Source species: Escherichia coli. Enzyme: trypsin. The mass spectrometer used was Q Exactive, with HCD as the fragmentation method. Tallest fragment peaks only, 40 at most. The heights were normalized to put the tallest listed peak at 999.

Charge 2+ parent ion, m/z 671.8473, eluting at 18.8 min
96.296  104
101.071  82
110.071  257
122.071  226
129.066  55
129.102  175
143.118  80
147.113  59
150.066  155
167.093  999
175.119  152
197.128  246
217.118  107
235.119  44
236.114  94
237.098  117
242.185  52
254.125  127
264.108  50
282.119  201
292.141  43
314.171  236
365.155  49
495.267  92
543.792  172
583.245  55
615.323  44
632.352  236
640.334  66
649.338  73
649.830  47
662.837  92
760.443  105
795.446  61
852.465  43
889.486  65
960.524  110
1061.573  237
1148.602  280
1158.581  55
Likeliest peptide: [Carbamidomethyl]-HSTAEKPVFNR
Match probability: 60%
Other contenders: H[Carbamidomethyl]STAEKPVFNR (prob. 30%)
The doubt is over which residue is modified.
Precursor neutral mass: 1341.680 Da
Annotation (top candidate):
  110.071 imm. H
  167.093 a1
  175.119 y1
  197.128 int. PV
  254.125 a2
  264.108 b2-H2O
  282.119 b2
  365.155 b3-H2O
  583.245 b5
  615.323 y5-NH3
  632.352 y5
  662.837 prec-H2O++
  760.443 y6
  889.486 y7
  960.524 y8
  1061.573 y9
  1148.602 y10